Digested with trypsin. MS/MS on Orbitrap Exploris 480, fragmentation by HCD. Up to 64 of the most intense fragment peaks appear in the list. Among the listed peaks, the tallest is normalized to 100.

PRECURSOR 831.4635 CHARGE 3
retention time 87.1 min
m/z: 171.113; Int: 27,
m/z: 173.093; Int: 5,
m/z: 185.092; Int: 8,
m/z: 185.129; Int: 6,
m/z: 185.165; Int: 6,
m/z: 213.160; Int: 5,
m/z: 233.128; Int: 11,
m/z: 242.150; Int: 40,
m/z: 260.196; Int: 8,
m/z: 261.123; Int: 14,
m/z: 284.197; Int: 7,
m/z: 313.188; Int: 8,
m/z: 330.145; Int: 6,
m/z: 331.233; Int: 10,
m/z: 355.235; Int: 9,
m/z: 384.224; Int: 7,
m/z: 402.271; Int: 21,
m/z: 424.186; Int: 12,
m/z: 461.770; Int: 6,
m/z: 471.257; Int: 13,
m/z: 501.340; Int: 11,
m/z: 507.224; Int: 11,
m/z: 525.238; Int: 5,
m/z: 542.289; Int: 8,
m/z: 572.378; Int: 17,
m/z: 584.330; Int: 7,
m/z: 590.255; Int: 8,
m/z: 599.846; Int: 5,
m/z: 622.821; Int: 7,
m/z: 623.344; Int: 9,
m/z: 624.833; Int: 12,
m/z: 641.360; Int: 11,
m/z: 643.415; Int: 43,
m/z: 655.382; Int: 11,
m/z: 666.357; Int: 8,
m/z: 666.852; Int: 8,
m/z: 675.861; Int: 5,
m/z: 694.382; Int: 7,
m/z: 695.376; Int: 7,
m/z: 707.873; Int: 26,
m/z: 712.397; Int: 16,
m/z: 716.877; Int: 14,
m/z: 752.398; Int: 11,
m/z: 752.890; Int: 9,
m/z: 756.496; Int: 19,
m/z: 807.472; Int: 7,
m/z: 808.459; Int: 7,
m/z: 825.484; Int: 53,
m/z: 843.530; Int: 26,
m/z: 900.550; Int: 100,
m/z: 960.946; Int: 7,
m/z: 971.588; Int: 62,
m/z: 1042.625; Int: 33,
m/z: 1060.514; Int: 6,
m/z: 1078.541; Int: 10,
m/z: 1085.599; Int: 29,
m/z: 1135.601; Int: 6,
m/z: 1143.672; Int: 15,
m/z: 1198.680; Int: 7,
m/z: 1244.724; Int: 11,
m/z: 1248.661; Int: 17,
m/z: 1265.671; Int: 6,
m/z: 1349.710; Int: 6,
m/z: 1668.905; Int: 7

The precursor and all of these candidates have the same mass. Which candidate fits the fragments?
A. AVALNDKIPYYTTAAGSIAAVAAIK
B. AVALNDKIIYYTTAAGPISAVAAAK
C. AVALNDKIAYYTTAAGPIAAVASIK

Best fit: A
Count of matched b and y ions: 23 for A, 5 for B and 6 for C.

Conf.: very high, 98%
Fragment assignments:
- 260.196: y2
- 331.233: y3
- 402.271: y4
- 501.340: y5
- 572.378: y6
- 643.415: y7
- 756.496: y8
- 843.530: y9
- 900.550: y10
- 971.588: y11
- 1042.625: y12
- 1143.672: y13
- 1244.724: y14
- 171.113: b2
- 242.150: b3
- 355.235: b4
- 712.397: b7
- 825.484: b8
- 461.770: b9++
- 1085.599: b10
- 1248.661: b11
- 624.833: b11++
- 1349.710: b12
- 694.382: b7-H2O
- 695.376: b7-NH3
- 807.472: b8-H2O
- 808.459: b8-NH3
- 666.357: b12-H2O++
- 716.877: b13-H2O++
- 752.398: b14-H2O++
- 752.890: b14-NH3++
- 173.093: int TA
- 185.129: int AL
- 233.128: int PY-CO
- 261.123: int PY
- 284.197: int VAL
- 313.188: int AAVA
- 424.186: int PYY
- 471.257: int LNDK
- 525.238: int PYYT